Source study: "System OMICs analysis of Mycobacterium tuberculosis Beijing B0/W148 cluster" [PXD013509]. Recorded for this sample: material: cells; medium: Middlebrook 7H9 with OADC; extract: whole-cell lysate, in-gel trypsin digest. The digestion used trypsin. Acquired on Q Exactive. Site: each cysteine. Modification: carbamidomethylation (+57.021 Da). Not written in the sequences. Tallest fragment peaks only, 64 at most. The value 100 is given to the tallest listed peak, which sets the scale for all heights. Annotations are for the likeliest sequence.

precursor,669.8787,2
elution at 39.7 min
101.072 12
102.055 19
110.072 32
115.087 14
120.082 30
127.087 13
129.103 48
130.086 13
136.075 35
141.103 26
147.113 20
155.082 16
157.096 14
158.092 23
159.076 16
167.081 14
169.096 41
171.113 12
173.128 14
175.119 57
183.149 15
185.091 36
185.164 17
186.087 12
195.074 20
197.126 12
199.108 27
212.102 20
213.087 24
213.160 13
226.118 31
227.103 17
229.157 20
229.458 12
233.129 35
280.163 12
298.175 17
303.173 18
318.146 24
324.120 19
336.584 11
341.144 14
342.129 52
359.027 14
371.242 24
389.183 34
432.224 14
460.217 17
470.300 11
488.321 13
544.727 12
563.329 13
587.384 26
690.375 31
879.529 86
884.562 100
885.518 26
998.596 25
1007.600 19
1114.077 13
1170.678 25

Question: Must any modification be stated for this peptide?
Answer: No, there is none to report.

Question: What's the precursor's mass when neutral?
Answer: 1337.743 Da, obtained as 2 × (m/z − 1.00728).

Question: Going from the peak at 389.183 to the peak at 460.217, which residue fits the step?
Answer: Measured gap 71.034 versus residue mass 71.037: a match to alanine (A).

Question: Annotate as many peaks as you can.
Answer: [(175.119, "y1"), (371.242, "y3"), (470.300, "y4"), (879.529, "y8"), (1007.600, "y10"), (1170.678, "y11"), (169.096, "b2"), (389.183, "b4"), (460.217, "b5"), (158.092, "y1-NH3"), (141.103, "a2"), (432.224, "a5"), (226.118, "GAP internal"), (318.146, "PYG internal"), (101.072, "immonium Q"), (136.075, "immonium Y")]

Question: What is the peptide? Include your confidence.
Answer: APYGAPQLAVPVR
Reliability: 0.99
Likely also present: DPENPTVVLTVR, charge 2, m/z 670.36; its peaks: b2 213.087, b3 342.129, y4 488.321, y5 587.384, y8 884.562, y9 998.596